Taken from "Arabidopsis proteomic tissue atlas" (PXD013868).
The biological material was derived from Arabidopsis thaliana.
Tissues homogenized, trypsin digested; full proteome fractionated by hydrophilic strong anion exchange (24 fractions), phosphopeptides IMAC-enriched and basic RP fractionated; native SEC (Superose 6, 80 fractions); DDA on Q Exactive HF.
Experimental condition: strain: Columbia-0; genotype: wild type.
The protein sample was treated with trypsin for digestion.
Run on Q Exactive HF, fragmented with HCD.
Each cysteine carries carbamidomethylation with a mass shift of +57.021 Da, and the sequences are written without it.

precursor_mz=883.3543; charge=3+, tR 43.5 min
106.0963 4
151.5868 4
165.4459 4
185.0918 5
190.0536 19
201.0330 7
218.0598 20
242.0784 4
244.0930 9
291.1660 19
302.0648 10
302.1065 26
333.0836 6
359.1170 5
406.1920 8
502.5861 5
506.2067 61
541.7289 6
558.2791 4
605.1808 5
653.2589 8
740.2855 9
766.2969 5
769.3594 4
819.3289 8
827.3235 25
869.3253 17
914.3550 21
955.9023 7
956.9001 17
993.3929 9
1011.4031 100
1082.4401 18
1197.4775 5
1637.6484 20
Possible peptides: {"GCDNDLGHPLEDQDAPSSSSCN(deam)GSK": "99%"}
Modified residues: deamidation on N22
Calculated monoisotopic mass: 2647.0399 Da
Matched intensity: 75%
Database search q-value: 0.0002
Observed mass: 2647.041 Da
What each peak is: 185.0918 is internal-PS, 218.0598 is b2, 244.0930 is internal-DQ, 291.1660 is y3, 333.0836 is b3, 359.1170 is internal-DQD, 406.1920 is y4, 506.2067 is y10^2, 541.7289 is y11^2, 653.2589 is y6, 740.2855 is y7, 819.3289 is b15^2, 827.3235 is y8, 869.3253 is b8, 914.3550 is y9, 993.3929 is y10-H2O, 1011.4031 is y10, 1082.4401 is y11, 1197.4775 is y12, 1637.6484 is b15